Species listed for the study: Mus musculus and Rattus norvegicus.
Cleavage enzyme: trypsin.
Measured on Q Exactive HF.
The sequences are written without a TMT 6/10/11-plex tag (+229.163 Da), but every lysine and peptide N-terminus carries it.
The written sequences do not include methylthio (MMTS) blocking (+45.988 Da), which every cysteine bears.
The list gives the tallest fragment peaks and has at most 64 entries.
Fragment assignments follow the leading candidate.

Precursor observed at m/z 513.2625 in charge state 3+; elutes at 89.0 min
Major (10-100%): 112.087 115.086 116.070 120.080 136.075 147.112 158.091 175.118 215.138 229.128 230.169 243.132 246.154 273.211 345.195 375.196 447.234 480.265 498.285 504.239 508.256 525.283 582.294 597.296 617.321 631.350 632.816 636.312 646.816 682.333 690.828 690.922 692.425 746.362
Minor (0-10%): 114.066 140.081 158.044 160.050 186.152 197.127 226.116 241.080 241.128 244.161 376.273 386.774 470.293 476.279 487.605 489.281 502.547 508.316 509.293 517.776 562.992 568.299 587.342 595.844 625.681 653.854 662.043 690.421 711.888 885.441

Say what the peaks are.
y1 +R	175.12
y2 +A	246.15
y3 +E	375.20
y4 +E	504.24
y5 +L	617.32
y6 +E	746.36
y9^2+ +YQR	597.30
b1 +D	345.20
b2 +Y	508.26
b3 +Q	636.31
b6^2+ +REL	517.78
b7^2+ +E	582.29
b8^2+ +E	646.82
b9^2+ +A	682.33
y1-NH3	158.09
y2-NH3	229.13
y7-NH3	885.44
a2	480.27
internal EL-CO	215.14
internal EL	243.13
R-NH3 immonium	112.09
Y immonium	136.08
intact tag	230.17

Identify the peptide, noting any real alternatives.
DYQRELEEAR (almost certain)

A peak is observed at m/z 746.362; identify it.
Peak m/z 746.362 -> y6: the last 6 residues (ELEEAR), charge 1+.

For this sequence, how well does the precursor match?
Referenced to the computed m/z of 513.2651, the error is -5.1 ppm.

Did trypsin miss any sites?
1 (after R4).